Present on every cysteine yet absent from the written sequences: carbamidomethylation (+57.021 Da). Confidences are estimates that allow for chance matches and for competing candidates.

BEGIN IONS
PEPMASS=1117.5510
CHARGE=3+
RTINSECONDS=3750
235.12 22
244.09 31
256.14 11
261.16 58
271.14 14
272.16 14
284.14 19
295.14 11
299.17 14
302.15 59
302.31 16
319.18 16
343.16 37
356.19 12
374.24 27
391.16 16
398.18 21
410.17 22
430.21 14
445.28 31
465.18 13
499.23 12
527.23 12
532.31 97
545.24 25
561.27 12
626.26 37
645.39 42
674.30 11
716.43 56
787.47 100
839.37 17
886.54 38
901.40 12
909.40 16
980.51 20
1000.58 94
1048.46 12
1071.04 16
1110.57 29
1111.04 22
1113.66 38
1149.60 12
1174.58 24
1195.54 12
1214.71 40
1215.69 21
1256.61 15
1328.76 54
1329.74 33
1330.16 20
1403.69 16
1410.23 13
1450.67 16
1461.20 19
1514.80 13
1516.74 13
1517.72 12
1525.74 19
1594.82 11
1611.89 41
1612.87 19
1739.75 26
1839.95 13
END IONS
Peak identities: 235.12 [internal-PH] | 244.09 [internal-QD] | 261.16 [y2] | 272.16 [internal-AIS] | 284.14 [b3-H2O] | 295.14 [internal-FF] | 299.17 [internal-AVQ] | 302.15 [b3] | 343.16 [internal-VQD] | 356.19 [internal-NVAA] | 374.24 [y3] | 391.16 [internal-QDF] | 398.18 [internal-PHY] | 410.17 [internal-DFF] | 430.21 [b4] | 445.28 [y4] | 499.23 [internal-PWNT] | 527.23 [b5-H2O] | 532.31 [y5] | 545.24 [b5] | 626.26 [internal-PHYNN] | 645.39 [y6] | 674.30 [b6-H2O] | 716.43 [y7] | 787.47 [y8] | 839.37 [b7] | 886.54 [y9] | 1000.58 [y10] | 1110.57 [y20-NH3^2] | 1113.66 [y11] | 1174.58 [y21-NH3^2] | 1214.71 [y12] | 1328.76 [y13] | 1330.16 [y23^2] | 1461.20 [y25^2] | 1516.74 [y26-NH3^2] | 1611.89 [y15] | 1739.75 [b14] | 1839.95 [y17]
Proposed peptide: MAVQDFFFQPHYNNPWNTLNVAAISAINK - confident, 99%
Elemental formula: C155H224N40O42S
Bond coverage: 19 of 28
Measured neutral mass: 3349.631 Da

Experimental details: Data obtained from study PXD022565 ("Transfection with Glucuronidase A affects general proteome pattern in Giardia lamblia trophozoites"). Biological source: Giardia duodenalis assemblage B. The enzyme used for digestion was trypsin. Instrument: Q Exactive HF, HCD.